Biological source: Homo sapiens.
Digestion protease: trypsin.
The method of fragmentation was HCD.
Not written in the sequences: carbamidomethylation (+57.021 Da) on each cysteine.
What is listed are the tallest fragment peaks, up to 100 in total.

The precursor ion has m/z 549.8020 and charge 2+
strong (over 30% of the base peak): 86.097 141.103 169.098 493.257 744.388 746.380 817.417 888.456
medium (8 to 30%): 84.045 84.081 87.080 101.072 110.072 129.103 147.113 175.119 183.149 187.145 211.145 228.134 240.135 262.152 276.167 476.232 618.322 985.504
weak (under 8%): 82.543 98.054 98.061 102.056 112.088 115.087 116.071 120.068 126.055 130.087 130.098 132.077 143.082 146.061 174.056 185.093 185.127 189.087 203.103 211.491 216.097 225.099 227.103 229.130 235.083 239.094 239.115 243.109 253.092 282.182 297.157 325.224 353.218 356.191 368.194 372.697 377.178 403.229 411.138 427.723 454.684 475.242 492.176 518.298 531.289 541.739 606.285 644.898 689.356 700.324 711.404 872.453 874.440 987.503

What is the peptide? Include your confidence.
1) IPAAGASQLDR - 0.99

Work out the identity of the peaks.
84.045 [Q-NH3 immonium], 86.097 [L/I immonium], 101.072 [Q immonium], 112.088 [R-NH3 immonium], 115.087 [internal AA-CO], 141.103 [internal PA-CO], 143.082 [internal AA], 169.098 [internal PA], 175.119 [y1+], 183.149 [a2+], 211.145 [b2+], 216.097 [internal SQ], 240.135 [internal PAA], 282.182 [b3+], 297.157 [internal PAAG], 325.224 [a4+], 353.218 [b4+], 368.194 [internal PAAGA], 403.229 [y3+], 493.257 [y10++], 531.289 [y4+], 618.322 [y5+], 689.356 [y6+], 746.380 [y7+], 817.417 [y8+], 888.456 [y9+], 985.504 [y10+]